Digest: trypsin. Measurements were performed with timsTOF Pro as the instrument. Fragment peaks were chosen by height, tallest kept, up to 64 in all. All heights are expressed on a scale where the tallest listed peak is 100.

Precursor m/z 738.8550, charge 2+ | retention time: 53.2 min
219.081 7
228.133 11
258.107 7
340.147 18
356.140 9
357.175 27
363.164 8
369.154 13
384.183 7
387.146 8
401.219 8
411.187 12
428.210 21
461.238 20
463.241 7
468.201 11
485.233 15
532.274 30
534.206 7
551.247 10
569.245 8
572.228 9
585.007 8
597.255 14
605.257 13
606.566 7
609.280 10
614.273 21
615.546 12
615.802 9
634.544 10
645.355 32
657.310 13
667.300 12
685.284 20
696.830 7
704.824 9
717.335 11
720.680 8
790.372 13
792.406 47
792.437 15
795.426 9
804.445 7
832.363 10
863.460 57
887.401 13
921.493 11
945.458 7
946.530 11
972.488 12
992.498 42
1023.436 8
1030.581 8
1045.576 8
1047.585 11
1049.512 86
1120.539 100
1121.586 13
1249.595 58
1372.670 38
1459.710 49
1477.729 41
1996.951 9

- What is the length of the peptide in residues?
  The peptide has 14 residues.

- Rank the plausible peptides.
  #1 NLEAGEAFLAENAK: 90%

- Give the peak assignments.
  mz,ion
1120.539,y11
1049.512,y10
1249.595,y12
863.460,y8
992.498,y9
645.355,y6
532.274,y5
357.175,b3
614.273,b6
428.210,b4
461.238,y4
340.147,b3-NH3
485.233,b5
792.437,y7
597.255,b6-NH3
411.187,b4-NH3
667.300,b7-H2O
468.201,b5-NH3
228.133,b2
832.363,b8
387.146,internal-EAGE
258.107,internal-EAG
945.458,b9

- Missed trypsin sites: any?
  None.

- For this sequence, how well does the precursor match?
  The calculated m/z is 738.8701, so the error is -20.4 ppm.

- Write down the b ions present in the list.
  b2, b3, b4, b5, b6, b8 and b9.